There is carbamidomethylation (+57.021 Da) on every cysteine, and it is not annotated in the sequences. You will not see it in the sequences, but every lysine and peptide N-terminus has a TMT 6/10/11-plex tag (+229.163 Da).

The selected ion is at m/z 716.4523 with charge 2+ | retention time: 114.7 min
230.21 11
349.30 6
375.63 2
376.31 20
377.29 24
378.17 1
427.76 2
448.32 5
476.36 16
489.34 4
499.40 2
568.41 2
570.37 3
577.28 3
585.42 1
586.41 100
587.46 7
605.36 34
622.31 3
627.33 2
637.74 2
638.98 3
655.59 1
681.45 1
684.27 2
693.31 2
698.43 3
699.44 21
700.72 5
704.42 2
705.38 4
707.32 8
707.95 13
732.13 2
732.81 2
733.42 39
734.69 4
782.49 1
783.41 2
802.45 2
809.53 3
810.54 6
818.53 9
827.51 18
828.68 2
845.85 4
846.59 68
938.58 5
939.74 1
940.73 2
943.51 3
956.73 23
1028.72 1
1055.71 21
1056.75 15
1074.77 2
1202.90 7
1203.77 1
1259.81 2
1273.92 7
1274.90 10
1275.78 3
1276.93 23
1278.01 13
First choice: FVEQLPLK [confident]
Modifications: only the fixed ones; Monoisotopic mass: 1430.8903 Da; Mass error: -0.2 ppm; Explained intensity: 72%; Bond coverage: 7 of 7; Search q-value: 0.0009; Protein match: Acyl-CoA synthetase (PAPYR_4350, A0ABQ8UNM6); Precursor neutral mass: 1430.890 Da; Termini: one end was not made by the enzyme; Order not shown by the fragments: none
Matched peaks: y3 at 586.41; b5 at 846.59; b4 at 733.42; b3 at 605.36; b1 at 377.29; y6 at 956.73; y7 at 1055.71; y4 at 699.44; y1 at 376.31; y5 at 827.51; b2 at 476.36; a5 at 818.53; precursor-H2O++ at 707.32; y5-NH3 at 810.54; a1 at 349.30; y6-H2O at 938.58; a2 at 448.32; a4 at 705.38; y2 at 489.34; a3 at 577.28; b6 at 943.51; y5-H2O at 809.53; y5 isotope at 828.68; b1 isotope at 378.17; y6-H2O isotope at 939.74

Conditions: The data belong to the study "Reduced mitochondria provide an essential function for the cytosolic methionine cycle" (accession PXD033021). Species: Paratrimastix pyriformis. Experimental condition: material: cells; tmt channels: differential centrifugation subcellular fractions (LOPIT). The sample was digested using trypsin. Run on Orbitrap Fusion, fragmented with CID. Low-resolution MS/MS; allow 0.5 m/z on fragment masses.